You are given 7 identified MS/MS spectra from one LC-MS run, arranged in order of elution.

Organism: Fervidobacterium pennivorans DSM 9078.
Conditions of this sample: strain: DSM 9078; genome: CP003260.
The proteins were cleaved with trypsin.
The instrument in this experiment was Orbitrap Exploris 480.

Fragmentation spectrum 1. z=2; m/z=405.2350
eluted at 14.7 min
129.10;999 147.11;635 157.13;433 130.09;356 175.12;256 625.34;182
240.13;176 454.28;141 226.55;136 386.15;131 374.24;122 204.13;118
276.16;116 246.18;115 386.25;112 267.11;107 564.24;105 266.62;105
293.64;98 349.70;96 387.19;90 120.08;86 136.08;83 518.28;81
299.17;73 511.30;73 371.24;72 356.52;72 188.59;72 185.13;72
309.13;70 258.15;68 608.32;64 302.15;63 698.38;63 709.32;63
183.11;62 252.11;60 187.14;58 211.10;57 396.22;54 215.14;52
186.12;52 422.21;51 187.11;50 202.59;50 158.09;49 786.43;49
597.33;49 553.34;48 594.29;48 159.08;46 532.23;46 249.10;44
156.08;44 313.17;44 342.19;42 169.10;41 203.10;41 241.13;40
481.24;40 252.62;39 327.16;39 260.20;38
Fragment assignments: 147.11 = y1 +K, 204.13 = y2 +G, 374.24 = y4 +GL, 511.30 = y5 +H, 625.34 = y6 +N, 313.17 = y6++, 185.13 = b2 +AI, 299.17 = b3 +N, 129.10 = y1-H2O, 130.09 = y1-NH3, 186.12 = y2-H2O, 187.11 = y2-NH3, 608.32 = y6-NH3, 157.13 = a2, 309.13 = internal NHG, 422.21 = internal INHG
Candidate sequences:
  AINHGLGK (prob. 99%)
Modified residues: none
Theoretical neutral mass: 808.4555 Da
Precursor mass error: -0.1 ppm
Bond coverage: 5 of 7

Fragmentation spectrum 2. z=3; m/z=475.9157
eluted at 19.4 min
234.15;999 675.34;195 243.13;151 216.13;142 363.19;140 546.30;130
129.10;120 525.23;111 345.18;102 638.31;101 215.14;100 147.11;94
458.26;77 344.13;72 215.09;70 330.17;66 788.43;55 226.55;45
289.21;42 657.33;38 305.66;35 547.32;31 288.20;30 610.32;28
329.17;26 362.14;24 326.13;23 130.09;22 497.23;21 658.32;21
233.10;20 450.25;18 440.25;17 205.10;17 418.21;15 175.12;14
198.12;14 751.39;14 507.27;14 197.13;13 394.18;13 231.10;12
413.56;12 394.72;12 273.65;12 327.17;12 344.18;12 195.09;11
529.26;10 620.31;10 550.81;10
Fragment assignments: 147.11 = y1 +K, 546.30 = y5, 273.65 = y5++, 675.34 = y6 +E, 788.43 = y7 +I, 394.72 = y7++, 550.81 = y11++, 326.13 = b3 +MGH, 525.23 = b6 +AGA, 638.31 = b7 +I, 751.39 = b8 +I, 129.10 = y1-H2O, 130.09 = y1-NH3, 657.33 = y6-H2O, 658.32 = y6-NH3, 329.17 = y6-H2O++, 497.23 = a6, 610.32 = a7
Candidate sequences:
  MGHAGAIIEGERGK (prob. 90%)
Modified residues: none
Theoretical neutral mass: 1424.7194 Da
Precursor mass error: +4.1 ppm
Bond coverage: 6 of 13

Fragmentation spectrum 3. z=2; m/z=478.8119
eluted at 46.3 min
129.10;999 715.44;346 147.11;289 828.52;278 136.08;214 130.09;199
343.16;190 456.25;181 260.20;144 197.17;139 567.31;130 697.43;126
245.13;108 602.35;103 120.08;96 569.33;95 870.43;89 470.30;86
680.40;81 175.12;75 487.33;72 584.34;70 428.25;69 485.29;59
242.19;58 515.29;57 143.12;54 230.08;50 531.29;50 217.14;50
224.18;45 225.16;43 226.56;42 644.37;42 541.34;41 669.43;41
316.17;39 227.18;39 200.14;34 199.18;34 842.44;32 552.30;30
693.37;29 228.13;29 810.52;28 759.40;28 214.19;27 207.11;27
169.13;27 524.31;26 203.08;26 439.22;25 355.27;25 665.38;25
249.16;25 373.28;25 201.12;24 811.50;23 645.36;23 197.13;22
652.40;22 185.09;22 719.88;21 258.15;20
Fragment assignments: 147.11 = y1 +K, 260.20 = y2 +L, 373.28 = y3 +I, 487.33 = y4 +N, 602.35 = y5 +D, 715.44 = y6 +I, 828.52 = y7 +L, 242.19 = b2 +KL, 355.27 = b3 +I, 470.30 = b4 +D, 584.34 = b5 +N, 697.43 = b6 +I, 810.52 = b7 +L, 129.10 = y1-H2O, 130.09 = y1-NH3, 224.18 = b2-H2O, 225.16 = b2-NH3, 567.31 = b5-NH3, 680.40 = b6-NH3, 214.19 = a2, 669.43 = a6, 343.16 = internal IDN, 456.25 = internal LIDN
Candidate sequences:
  KLIDNILK (prob. 99%)
Modified residues: none
Theoretical neutral mass: 955.6066 Da
Precursor mass error: +2.7 ppm
Bond coverage: 7 of 7

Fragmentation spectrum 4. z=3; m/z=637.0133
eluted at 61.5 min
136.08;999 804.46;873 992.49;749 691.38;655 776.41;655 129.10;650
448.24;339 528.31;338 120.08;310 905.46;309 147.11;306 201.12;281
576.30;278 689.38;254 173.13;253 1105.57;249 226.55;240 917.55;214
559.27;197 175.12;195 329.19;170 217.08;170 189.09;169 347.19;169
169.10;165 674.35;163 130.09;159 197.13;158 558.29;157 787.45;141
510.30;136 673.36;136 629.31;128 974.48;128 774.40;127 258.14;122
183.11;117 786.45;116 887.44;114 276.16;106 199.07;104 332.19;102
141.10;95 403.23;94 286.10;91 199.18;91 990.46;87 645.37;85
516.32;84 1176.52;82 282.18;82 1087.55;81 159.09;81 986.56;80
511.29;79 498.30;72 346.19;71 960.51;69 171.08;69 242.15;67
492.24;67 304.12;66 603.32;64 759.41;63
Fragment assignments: 147.11 = y1 +K, 276.16 = y2 +E, 347.19 = y3 +A, 448.24 = y4 +T, 576.30 = y5 +Q, 689.38 = y6 +L, 776.41 = y7 +S, 905.46 = y8 +E, 992.49 = y9 +S, 1105.57 = y10 +L, 528.31 = b5, 691.38 = b6 +Y, 346.19 = b6++, 804.46 = b7 +I, 917.55 = b8 +L, 129.10 = y1-H2O, 130.09 = y1-NH3, 258.14 = y2-H2O, 558.29 = y5-H2O, 559.27 = y5-NH3, 887.44 = y8-H2O, 974.48 = y9-H2O, 1087.55 = y10-H2O, 183.11 = b2-NH3, 510.30 = b5-H2O, 673.36 = b6-H2O, 674.35 = b6-NH3, 786.45 = b7-H2O, 986.56 = b9-H2O, 173.13 = internal LS-CO, 189.09 = internal SE-CO, 199.07 = internal SE-H2O, 201.12 = internal LS, 217.08 = internal SE, 242.15 = internal LQ, 286.10 = internal SES-H2O, 304.12 = internal SES, 492.24 = internal INTY, 136.08 = imm. Y
Candidate sequences:
  KAINTYILSESLQTAEK (prob. 99%)
Modified residues: none
Theoretical neutral mass: 1908.0204 Da
Precursor mass error: -1.2 ppm
Bond coverage: 12 of 16

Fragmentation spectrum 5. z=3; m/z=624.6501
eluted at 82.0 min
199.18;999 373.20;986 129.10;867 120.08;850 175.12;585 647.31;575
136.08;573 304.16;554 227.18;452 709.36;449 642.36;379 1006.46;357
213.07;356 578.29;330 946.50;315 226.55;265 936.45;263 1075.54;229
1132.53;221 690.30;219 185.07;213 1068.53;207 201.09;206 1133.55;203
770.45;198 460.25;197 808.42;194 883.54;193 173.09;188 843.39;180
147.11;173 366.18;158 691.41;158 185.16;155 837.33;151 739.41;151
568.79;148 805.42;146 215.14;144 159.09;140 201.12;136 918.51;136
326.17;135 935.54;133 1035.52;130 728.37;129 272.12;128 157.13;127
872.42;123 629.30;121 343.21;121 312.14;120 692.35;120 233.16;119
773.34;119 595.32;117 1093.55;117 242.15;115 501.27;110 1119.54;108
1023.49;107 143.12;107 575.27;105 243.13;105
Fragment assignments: 175.12 = y1 +R, 595.32 = y5, 709.36 = y6 +N, 808.42 = y7 +V, 692.35 = y12++, 227.18 = b2 +II, 578.29 = y5-NH3, 199.18 = a2, 120.08 = imm. F, 136.08 = imm. Y
Candidate sequences:
  IIDFTLSNC(cam)VNSGIYR (prob. 90%)
Modified residues: carbamidomethylation on C9
Theoretical neutral mass: 1870.9247 Da
Precursor mass error: +2.0 ppm
Bond coverage: 6 of 15

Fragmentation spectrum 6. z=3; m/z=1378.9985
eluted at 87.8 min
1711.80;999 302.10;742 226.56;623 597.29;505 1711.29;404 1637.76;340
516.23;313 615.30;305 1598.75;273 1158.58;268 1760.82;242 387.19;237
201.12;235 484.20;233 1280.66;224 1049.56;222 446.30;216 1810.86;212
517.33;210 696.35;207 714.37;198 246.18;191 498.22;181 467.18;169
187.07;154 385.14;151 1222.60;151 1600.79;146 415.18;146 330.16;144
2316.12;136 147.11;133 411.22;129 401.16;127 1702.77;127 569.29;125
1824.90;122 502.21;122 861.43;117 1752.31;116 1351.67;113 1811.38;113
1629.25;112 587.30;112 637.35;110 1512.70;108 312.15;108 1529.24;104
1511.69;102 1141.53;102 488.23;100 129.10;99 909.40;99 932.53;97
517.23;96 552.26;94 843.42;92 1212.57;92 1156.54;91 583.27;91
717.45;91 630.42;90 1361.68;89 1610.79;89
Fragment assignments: 147.11 = y1 +K, 246.18 = y2 +V, 446.30 = y4 +SI, 517.33 = y5 +A, 630.42 = y6 +I, 717.45 = y7 +S, 932.53 = y9 +TN, 1280.66 = y12 +SC(cam)T, 1351.67 = y13 +A, 1511.69 = y14 +C(cam), 1598.75 = y15 +S, 1711.80 = y16 +I, 1824.90 = y17 +I, 2316.12 = y21, 1158.58 = y21++, 1222.60 = y22++ +K, 1529.24 = y27++, 1637.76 = y29++ +GC(cam), 1711.29 = y30++ +F, 1760.82 = y31++ +V, 187.07 = b2 +GE, 302.10 = b3 +D, 415.18 = b4 +I, 516.23 = b5 +T, 615.30 = b6 +V, 714.37 = b7 +V, 861.43 = b8 +F, 1212.57 = b21++, 129.10 = y1-H2O, 1629.25 = y29-NH3++, 1702.77 = y30-NH3++, 1752.31 = y31-NH3++, 498.22 = b5-H2O, 597.29 = b6-H2O, 696.35 = b7-H2O, 843.42 = b8-H2O, 387.19 = a4, 488.23 = a5, 587.30 = a6, 201.12 = internal TV, 312.15 = internal DIT-H2O, 330.16 = internal DIT, 1512.70 = y14 iso1
Candidate sequences:
  GEDITVVFGC(cam)NEEQLKPEHQIISC(cam)ASC(cam)TTNSIASIVK (prob. 99%)
Modified residues: carbamidomethylation on C10, carbamidomethylation on C24 and carbamidomethylation on C27
Theoretical neutral mass: 4133.9708 Da
Precursor mass error: +0.7 ppm
Bond coverage: 23 of 36

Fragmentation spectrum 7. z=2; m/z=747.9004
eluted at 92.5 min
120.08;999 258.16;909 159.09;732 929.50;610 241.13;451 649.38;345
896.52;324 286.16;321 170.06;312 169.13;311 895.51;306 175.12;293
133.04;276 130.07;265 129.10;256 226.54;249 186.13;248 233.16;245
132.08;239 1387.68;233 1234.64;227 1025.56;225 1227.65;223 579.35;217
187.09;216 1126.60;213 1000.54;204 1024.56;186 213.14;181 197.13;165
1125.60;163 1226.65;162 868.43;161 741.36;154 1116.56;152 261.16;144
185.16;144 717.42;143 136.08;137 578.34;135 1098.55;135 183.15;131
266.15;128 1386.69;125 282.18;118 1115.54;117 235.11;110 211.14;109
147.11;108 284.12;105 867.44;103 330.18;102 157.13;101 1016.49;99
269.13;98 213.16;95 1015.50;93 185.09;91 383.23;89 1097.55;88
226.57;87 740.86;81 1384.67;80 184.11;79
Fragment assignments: 175.12 = y1 +R, 717.42 = y7, 929.50 = y9 +PD, 1000.54 = y10 +A, 1234.64 = y12 +SF, 261.16 = b2 +FL, 330.18 = b3-H2O, 233.16 = a2, 284.12 = internal APD, 120.08 = imm. F
Candidate sequences:
  FLSFAPDLLTTGGR (prob. 90%)
Modified residues: none
Theoretical neutral mass: 1493.7878 Da
Precursor mass error: -1.1 ppm
Bond coverage: 5 of 13